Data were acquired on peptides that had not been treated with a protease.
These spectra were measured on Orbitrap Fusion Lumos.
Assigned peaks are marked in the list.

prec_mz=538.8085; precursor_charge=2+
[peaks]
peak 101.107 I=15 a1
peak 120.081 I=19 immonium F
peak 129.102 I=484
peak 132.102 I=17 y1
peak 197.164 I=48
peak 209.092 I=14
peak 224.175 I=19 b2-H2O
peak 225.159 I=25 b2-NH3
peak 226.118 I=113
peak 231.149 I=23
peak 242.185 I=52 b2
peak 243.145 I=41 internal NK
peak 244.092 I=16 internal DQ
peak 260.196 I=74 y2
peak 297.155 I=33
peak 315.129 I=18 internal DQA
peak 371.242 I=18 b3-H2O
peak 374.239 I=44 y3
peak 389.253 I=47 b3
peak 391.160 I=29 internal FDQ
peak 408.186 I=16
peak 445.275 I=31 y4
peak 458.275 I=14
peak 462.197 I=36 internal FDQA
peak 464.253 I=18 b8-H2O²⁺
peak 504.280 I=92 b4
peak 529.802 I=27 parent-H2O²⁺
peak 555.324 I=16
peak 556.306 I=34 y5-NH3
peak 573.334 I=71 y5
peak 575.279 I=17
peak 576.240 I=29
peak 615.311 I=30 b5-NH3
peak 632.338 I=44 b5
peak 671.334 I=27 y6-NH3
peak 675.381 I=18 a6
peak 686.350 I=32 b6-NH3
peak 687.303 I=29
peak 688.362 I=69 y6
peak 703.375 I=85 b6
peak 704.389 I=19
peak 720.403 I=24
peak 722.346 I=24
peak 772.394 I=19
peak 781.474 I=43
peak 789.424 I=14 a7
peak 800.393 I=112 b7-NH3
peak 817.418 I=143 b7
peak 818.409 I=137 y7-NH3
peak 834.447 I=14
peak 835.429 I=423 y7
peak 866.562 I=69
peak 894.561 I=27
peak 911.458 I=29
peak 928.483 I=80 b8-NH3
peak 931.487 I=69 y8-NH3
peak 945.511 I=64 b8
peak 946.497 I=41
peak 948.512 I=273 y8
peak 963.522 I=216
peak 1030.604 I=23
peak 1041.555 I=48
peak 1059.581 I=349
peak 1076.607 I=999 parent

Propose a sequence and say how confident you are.
KLFDQANKL
Confidence in the match: 0.99

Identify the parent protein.
Tight junction protein 2 (TJP2, Q9UDY2, Homo sapiens), residues 838 to 846.

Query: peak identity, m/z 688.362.
For m/z 688.362, the assignment is y6: the last 6 residues (DQANKL), charge 1+.